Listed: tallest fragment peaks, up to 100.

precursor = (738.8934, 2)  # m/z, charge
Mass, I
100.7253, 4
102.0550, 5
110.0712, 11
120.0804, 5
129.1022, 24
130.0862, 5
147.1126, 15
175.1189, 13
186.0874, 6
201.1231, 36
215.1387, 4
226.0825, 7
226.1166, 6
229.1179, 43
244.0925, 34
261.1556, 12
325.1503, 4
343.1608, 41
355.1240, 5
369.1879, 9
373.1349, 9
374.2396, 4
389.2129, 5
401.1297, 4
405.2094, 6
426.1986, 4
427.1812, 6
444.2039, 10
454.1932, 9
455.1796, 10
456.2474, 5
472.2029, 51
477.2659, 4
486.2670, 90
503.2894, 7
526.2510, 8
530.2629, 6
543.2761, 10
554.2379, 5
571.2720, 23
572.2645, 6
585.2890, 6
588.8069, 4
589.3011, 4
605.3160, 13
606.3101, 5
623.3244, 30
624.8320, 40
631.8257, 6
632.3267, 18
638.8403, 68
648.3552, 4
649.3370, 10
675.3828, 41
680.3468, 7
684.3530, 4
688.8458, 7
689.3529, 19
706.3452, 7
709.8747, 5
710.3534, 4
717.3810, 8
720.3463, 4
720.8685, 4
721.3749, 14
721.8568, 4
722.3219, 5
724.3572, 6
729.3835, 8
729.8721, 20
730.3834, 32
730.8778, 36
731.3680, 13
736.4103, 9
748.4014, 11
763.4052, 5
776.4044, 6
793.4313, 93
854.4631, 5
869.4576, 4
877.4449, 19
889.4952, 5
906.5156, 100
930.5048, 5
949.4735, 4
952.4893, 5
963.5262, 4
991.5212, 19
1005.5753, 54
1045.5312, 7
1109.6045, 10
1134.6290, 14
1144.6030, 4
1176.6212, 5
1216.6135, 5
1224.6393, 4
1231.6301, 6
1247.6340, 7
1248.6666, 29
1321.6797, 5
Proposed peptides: {"VENEVIGIHPQNK": 0.99}
Modified residues: none | Molecular formula: C64H105N19O21 | Calculated mass: 1475.7732 Da | Precursor error: -0.7 ppm | Share of listed intensity explained: 65% | Backbone bonds with an ion: 12 of 12 | Protein: Pyridine nucleotide-disulfide oxidoreductase (DWX27_07915, A0AAQ0RTG6) | Residues: 76-88 | Order not fixed by the main ion series: none
Ions assigned: 102.0550 = immonium E, 110.0712 = immonium H, 129.1022 = y1-H2O, 130.0862 = y1-NH3, 147.1126 = y1, 201.1231 = a2, 226.0825 = int(EN-H2O), 226.1166 = int(PQ), 229.1179 = b2, 244.0925 = int(EN), 261.1556 = y2, 325.1503 = b3-H2O, 343.1608 = b3, 355.1240 = int(ENE-H2O), 373.1349 = int(ENE), 389.2129 = y3, 454.1932 = b4-H2O, 455.1796 = b4-NH3, 456.2474 = int(NEVI), 472.2029 = b4, 486.2670 = y4, 503.2894 = y9²⁺, 543.2761 = a5, 554.2379 = b5-NH3, 571.2720 = b5, 623.3244 = y5, 624.8320 = y11²⁺, 680.3468 = y12-H2O²⁺, 684.3530 = b6, 689.3529 = y12²⁺, 724.3572 = b7-NH3, 730.3834 = p-NH3²⁺, 736.4103 = y6, 776.4044 = y7-NH3, 793.4313 = y7, 854.4631 = b8, 889.4952 = y8-NH3, 906.5156 = y8, 963.5262 = a9, 991.5212 = b9, 1005.5753 = y9, 1134.6290 = y10, 1231.6301 = y11-NH3, 1248.6666 = y11

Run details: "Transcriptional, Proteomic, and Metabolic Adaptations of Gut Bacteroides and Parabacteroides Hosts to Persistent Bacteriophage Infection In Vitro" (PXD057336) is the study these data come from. Proteins were digested with trypsin. Instrument = Orbitrap Exploris 480; fragmentation = HCD.